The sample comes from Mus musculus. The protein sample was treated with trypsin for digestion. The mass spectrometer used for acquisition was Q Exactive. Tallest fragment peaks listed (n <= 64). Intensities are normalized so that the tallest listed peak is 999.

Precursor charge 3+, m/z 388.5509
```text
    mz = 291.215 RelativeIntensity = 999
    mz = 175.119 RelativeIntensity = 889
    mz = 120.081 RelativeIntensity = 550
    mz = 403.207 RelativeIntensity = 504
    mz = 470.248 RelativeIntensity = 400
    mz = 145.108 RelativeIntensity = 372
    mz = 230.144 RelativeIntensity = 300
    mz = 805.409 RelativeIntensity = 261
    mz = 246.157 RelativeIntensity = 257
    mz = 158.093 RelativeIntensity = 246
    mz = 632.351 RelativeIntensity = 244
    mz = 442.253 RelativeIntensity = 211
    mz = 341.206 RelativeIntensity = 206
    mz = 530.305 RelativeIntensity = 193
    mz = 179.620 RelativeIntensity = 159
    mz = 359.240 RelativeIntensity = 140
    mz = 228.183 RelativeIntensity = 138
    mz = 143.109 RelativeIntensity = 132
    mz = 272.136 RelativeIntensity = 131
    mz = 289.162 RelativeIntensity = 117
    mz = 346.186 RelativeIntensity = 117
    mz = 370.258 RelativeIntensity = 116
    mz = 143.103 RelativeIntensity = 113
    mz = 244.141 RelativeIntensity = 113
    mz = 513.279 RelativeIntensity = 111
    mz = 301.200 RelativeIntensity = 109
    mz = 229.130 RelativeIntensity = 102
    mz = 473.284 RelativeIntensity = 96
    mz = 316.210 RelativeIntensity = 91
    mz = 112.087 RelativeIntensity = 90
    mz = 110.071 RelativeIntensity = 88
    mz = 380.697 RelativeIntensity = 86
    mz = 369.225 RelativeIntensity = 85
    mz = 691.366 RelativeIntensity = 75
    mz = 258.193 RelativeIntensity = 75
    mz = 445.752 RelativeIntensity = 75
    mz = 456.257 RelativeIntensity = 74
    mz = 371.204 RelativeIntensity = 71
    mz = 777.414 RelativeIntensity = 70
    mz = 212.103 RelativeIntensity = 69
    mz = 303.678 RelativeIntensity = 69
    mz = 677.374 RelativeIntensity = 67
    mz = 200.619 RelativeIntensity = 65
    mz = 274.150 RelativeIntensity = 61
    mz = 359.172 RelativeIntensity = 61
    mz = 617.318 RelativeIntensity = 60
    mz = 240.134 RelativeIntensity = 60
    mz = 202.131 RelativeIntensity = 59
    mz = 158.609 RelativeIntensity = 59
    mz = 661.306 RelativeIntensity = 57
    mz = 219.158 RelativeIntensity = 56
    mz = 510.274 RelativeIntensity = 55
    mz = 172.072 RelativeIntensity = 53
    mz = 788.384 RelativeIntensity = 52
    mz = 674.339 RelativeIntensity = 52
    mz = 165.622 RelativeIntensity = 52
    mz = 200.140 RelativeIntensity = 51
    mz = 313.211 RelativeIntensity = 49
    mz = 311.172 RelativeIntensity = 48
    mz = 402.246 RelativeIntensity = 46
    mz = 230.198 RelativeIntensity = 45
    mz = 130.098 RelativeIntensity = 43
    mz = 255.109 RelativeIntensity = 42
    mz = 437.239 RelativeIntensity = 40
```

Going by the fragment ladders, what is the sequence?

At charge 3+, a precursor m/z of 388.5509 gives a neutral mass of 1162.631 Da.

Starting from water plus a proton (19.018), the y series reads from the C-terminus:
y1 175.119: +156.101 = R
y2 246.157: +71.038 = A
y3 359.240: +113.083 = L/I
y4 473.284: +114.044 = N
y5 530.305: +57.021 = G
y6 677.374: +147.069 = F
Interval from the last y ion to the full peptide (MH+): 486.26 = tentatively R + W, after taking off the terminal +144.10, order unknown

In the b series, reading runs from the N-terminus and begins at a proton (1.007):
b1 202.131: +201.124 = G with the terminal +144.10
b(n) 691.366: +489.235 = residues not identified by this step
b(n) 805.409: +114.043 = N
Step from the final b ion to the whole peptide (MH+ - H2O): 340.22 = residues not identified by this step

From b 202.131, y 677.374 and the neutral mass: 285.14 = tentatively E + R, or V + W, order unknown

These steps get as far as [iTRAQ4plex]-G<gap 285.14>FGNLAR, leaving the gaps open. Any L could be I.

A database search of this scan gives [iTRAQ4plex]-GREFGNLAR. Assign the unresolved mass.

RE accounts for the 285.14 gap (calc. 285.144).
Total: 1162.633 Da calculated, 1162.631 Da from the precursor.

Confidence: 99%
Fragment ions:
y1 175.12
F immonium 120.08
b6 2+ 403.21
b3-NH3 470.25
intact tag 145.11
b6 805.41
y2 246.16
y1-NH3 158.09
b2-NH3 341.21
y5 530.31
b2 2+ 179.62
y3 359.24
b5 2+ 346.19
b3 2+ 244.14
y5-NH3 513.28
y2-NH3 229.13
y4 473.28
R-NH3 immonium 112.09
b5 691.37
y4-NH3 456.26
a6 777.41
y6 677.37
b4-NH3 617.32
b1 202.13
internal-GN 172.07
b6-NH3 788.38
b5-NH3 674.34